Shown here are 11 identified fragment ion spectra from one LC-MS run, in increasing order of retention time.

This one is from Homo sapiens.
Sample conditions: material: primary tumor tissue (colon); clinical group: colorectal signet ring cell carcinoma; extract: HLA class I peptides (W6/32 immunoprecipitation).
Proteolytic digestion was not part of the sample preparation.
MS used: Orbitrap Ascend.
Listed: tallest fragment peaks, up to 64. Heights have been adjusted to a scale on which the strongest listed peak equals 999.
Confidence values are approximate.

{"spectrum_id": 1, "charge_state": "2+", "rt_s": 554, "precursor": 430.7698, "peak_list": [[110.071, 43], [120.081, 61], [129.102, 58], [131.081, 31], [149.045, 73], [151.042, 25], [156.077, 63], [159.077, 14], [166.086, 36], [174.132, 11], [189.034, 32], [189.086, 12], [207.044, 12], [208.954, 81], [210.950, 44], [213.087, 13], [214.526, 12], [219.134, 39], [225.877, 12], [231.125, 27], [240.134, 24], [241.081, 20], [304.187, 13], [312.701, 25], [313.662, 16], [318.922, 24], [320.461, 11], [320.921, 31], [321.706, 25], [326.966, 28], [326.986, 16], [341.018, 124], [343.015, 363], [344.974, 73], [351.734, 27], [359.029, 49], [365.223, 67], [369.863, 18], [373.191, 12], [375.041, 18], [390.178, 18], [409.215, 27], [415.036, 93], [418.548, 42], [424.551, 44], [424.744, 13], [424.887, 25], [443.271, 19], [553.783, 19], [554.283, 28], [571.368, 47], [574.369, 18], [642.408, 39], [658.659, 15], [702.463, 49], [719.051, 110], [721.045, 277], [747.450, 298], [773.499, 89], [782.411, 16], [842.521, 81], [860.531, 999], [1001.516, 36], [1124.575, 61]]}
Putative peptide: SAKRKASL
Certainty: fairly confident, 90%
Not ruled out: nothing close
Labelled peaks:
mz,ion
131.081,a2
159.077,b2
219.134,y2
312.701,b6-H2O 2+
321.706,b6 2+
351.734,y6 2+
365.223,b7 2+
443.271,b4
571.368,b5
574.369,y5
642.408,b6
702.463,y6
773.499,y7
860.531,precursor

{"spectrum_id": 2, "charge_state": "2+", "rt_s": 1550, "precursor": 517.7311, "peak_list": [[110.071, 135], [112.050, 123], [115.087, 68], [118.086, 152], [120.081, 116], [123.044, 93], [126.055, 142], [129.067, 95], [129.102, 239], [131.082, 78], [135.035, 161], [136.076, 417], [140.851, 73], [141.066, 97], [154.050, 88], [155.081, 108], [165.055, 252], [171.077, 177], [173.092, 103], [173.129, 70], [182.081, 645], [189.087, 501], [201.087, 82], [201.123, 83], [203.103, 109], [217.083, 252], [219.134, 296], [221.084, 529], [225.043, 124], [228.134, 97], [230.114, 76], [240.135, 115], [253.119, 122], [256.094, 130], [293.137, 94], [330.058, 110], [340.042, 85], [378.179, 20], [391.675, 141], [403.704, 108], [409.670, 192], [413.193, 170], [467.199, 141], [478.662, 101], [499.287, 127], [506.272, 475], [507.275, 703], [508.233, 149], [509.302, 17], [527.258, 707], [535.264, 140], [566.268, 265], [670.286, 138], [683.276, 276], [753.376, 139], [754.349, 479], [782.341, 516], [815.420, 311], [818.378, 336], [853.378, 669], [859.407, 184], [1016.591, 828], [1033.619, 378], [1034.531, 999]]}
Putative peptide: SEGSAHNVAY
Certainty: fairly confident, 90%
Not ruled out: nothing close
Labelled peaks:
mz,ion
110.071,Imm-H
136.076,Imm-Y
182.081,y1
189.087,a2
217.083,b2
253.119,y2
256.094,b3-H2O
391.675,b8 2+
683.276,b7
754.349,a8
782.341,b8
818.378,y8
853.378,b9

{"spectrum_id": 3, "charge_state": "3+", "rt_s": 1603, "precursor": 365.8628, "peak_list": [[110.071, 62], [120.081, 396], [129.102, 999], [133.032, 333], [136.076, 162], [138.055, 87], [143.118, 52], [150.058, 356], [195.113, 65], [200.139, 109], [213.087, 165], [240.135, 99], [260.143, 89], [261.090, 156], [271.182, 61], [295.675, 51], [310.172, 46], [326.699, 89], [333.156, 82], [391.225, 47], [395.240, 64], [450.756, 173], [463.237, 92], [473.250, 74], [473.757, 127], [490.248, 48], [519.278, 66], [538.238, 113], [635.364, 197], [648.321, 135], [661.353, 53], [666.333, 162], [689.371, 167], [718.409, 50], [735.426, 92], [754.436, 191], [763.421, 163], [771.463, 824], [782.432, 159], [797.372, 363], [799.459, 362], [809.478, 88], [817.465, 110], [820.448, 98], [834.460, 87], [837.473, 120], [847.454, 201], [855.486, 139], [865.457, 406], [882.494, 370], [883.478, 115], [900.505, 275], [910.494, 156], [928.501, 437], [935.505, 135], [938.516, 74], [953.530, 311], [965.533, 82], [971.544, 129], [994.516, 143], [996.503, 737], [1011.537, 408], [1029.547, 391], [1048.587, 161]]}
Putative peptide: VAKMKKMEM
Certainty: confident, 99%
Not ruled out: nothing close
Labelled peaks:
mz,ion
143.118,a2
150.058,y1
261.090,y2-H2O
463.237,y7 2+
490.248,y8-NH3 2+
519.278,internal MKKM
538.238,y4
648.321,y5-H2O
666.333,y5
797.372,y6
799.459,b7-H2O
928.501,b8-H2O
996.503,y8

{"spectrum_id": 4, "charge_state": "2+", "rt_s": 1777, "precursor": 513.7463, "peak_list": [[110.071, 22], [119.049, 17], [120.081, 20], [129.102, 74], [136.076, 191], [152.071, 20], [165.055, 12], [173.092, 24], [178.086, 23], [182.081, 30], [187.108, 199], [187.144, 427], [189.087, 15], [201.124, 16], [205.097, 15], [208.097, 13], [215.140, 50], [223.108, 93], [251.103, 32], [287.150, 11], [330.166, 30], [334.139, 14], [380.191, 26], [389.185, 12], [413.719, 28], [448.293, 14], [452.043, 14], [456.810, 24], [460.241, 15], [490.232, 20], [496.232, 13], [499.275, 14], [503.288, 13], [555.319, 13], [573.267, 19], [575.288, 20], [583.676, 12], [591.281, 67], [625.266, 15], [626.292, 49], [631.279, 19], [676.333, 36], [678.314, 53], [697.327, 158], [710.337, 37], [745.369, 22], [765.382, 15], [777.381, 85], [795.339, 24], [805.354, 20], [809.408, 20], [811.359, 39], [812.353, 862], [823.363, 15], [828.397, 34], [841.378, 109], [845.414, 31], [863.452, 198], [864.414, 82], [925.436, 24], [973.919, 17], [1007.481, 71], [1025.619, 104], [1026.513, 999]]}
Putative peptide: TLDANRSSY
Certainty: confident, 99%
Not ruled out: nothing close
Labelled peaks:
mz,ion
136.076,Imm-Y
182.081,y1
187.144,a2
215.140,b2
251.103,y2-H2O
330.166,b3
626.292,y5
697.327,y6
812.353,y7
845.414,b8
925.436,y8

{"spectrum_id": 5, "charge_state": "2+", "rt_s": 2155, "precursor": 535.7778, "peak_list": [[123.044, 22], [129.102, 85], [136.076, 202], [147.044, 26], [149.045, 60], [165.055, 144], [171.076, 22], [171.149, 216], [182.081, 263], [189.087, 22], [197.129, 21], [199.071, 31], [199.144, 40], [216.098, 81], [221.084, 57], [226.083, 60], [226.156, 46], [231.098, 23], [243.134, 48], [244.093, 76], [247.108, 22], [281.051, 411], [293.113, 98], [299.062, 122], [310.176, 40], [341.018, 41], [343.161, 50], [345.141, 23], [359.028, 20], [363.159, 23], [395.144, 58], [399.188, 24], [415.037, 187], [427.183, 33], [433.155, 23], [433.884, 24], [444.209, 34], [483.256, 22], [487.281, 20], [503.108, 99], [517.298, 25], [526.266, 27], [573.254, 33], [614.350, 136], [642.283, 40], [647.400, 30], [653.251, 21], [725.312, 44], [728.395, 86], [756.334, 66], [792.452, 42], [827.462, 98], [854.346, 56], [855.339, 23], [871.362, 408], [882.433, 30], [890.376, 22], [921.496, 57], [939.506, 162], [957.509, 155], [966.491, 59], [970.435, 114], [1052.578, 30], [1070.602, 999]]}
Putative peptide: NEVNPKQEI
Certainty: fairly confident, 90%
Not ruled out: nothing close
Labelled peaks:
mz,ion
216.098,a2
226.083,b2-H2O
243.134,y2-H2O
244.093,b2
343.161,b3
517.298,y4
614.350,y5
728.395,y6
827.462,y7
Probably mixed in: QSEVESTEY/2 at m/z 536.23, with y1 182.081, b3 345.141, b4 444.209, b5 573.254, b8 890.376

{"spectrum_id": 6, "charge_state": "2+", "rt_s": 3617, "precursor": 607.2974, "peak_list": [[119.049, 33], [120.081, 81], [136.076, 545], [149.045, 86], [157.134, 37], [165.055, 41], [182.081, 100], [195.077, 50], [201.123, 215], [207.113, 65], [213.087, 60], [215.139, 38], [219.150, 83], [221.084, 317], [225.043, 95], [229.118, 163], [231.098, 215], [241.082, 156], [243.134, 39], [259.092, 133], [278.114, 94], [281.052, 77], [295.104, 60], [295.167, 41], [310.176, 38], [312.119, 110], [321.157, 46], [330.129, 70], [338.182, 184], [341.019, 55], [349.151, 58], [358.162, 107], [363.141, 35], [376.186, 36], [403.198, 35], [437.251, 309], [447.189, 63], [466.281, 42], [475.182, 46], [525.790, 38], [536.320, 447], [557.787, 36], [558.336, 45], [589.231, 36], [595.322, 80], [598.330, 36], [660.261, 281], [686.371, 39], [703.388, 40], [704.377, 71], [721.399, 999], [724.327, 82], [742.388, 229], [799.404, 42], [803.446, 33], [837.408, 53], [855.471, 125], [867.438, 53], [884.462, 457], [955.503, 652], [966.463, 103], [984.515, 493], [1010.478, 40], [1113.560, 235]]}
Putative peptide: EEAYNAVVRY
Certainty: confident, 99%
Not ruled out: nothing close
Labelled peaks:
mz,ion
136.076,Imm-Y
182.081,y1
231.098,a2
241.082,b2-H2O
259.092,b2
278.114,internal YN
312.119,b3-H2O
321.157,y2-NH3
330.129,b3
338.182,y2
349.151,internal AYN
437.251,y3
475.182,b4-H2O
536.320,y4
589.231,b5-H2O
660.261,b6-H2O
704.377,y6-NH3
721.399,y6
867.438,y7-NH3
884.462,y7
955.503,y8
Probably mixed in: VEELFERKY/2 at m/z 606.82, with b2 229.118, y2 310.176, b3 358.162, y3 466.281, y4 595.322, y5 742.388, y6 855.471, y7 984.515, y8 1113.560

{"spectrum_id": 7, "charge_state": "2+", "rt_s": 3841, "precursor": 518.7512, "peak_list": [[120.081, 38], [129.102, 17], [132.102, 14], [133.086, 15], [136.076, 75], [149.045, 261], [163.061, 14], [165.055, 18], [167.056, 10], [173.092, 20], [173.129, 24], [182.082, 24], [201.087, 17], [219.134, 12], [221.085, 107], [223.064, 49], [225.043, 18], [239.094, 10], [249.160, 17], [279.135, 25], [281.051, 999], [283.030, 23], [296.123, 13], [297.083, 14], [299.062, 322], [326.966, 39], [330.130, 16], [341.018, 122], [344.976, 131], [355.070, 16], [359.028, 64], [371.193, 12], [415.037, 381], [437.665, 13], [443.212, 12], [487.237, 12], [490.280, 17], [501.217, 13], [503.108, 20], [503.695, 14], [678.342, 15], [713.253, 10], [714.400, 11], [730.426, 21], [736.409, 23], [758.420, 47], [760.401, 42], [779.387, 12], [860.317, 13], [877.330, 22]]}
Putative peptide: AEELQVANY
Certainty: fairly confident, 90%
Not ruled out: nothing close
Labelled peaks:
mz,ion
136.076,Imm-Y
173.092,a2
182.082,y1
201.087,b2
296.123,y2
330.130,b3
443.212,b4

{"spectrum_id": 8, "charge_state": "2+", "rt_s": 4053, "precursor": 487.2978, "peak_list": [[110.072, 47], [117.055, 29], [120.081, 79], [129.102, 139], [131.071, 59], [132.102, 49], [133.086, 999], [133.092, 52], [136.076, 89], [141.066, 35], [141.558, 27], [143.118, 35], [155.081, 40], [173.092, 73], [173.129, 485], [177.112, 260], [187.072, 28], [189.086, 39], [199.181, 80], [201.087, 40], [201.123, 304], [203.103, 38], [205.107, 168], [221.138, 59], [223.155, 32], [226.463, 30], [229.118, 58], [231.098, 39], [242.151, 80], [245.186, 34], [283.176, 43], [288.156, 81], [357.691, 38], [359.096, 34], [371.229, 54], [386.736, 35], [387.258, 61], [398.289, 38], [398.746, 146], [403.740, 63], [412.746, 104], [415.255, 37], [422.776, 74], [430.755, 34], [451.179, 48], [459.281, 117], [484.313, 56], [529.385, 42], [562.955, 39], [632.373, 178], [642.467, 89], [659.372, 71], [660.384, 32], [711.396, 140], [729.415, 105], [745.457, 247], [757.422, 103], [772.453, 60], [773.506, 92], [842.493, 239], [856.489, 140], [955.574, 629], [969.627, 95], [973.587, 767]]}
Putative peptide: EAMLRKIL
Certainty: fairly confident, 90%
Not ruled out: nothing close
Labelled peaks:
mz,ion
132.102,y1
173.092,a2
201.087,b2
245.186,y2
387.258,y6 2+
412.746,b7-H2O 2+
422.776,y7 2+
529.385,y4
642.467,y5
711.396,b6-H2O
729.415,b6
773.506,y6
842.493,b7
973.587,precursor

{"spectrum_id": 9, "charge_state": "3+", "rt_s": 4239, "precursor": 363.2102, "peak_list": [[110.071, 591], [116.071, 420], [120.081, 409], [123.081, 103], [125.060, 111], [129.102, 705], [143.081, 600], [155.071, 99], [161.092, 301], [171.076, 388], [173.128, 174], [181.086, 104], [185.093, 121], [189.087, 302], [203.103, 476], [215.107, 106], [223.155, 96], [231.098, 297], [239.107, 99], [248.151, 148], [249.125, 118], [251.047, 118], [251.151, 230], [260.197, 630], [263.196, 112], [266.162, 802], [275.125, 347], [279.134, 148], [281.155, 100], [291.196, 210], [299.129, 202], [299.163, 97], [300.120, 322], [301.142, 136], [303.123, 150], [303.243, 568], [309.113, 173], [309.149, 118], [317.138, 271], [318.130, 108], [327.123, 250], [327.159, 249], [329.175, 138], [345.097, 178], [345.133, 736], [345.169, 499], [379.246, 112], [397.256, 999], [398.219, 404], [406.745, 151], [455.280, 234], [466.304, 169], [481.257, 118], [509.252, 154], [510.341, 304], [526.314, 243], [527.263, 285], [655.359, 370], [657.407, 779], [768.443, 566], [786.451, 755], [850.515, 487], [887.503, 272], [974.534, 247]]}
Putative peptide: ISTEFIHKL
Certainty: confident, 99%
Not ruled out: nothing close
Labelled peaks:
mz,ion
110.071,Imm-H
120.081,Imm-F
173.128,a2
260.197,y2
300.120,internal STE-H2O
318.130,internal STE
379.246,y3-H2O
397.256,y3
398.219,internal FIH
510.341,y4
526.314,internal FIHK
527.263,internal EFIH
657.407,y5
768.443,y6-H2O
786.451,y6
887.503,y7
974.534,y8

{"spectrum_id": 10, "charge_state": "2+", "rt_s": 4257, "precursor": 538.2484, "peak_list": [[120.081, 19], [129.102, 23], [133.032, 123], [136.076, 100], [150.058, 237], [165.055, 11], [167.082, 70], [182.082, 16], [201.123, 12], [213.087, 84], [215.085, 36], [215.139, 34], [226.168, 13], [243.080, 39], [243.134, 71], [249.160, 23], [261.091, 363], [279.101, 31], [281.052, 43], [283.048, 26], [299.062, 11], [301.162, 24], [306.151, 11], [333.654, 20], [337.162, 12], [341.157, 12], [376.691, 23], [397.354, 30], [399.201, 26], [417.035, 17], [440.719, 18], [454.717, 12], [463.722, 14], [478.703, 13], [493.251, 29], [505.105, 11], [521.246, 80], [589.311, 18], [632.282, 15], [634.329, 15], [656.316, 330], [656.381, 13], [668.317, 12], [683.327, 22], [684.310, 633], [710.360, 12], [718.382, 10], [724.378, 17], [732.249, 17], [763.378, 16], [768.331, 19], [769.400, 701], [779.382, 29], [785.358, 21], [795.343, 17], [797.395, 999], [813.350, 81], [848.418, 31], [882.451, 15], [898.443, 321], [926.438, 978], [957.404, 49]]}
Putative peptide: SGRGYYLEM
Certainty: confident, 99%
Not ruled out: nothing close
Labelled peaks:
mz,ion
136.076,Imm-Y
150.058,y1
215.139,internal LE-CO
243.134,internal LE
261.091,y2-H2O
279.101,y2
301.162,b3
333.654,b6-H2O 2+
341.157,b4-NH3
399.201,b7 2+
454.717,b8-H2O 2+
463.722,b8 2+
493.251,a5
521.246,b5
656.316,a6
684.310,b6
769.400,a7
779.382,b7-H2O
797.395,b7
898.443,a8
926.438,b8

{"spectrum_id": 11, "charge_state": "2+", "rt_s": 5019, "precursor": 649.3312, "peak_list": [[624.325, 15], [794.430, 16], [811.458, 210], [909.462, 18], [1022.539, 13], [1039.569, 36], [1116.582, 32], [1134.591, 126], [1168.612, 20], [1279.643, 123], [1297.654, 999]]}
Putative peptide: EELDGLFRRY
Certainty: fairly confident, 90%
Not ruled out: nothing close
Labelled peaks:
mz,ion
624.325,y4-NH3
794.430,y6-NH3
811.458,y6
909.462,y7-NH3
1022.539,y8-NH3
1039.569,y8
1116.582,b9
1168.612,y9
1297.654,precursor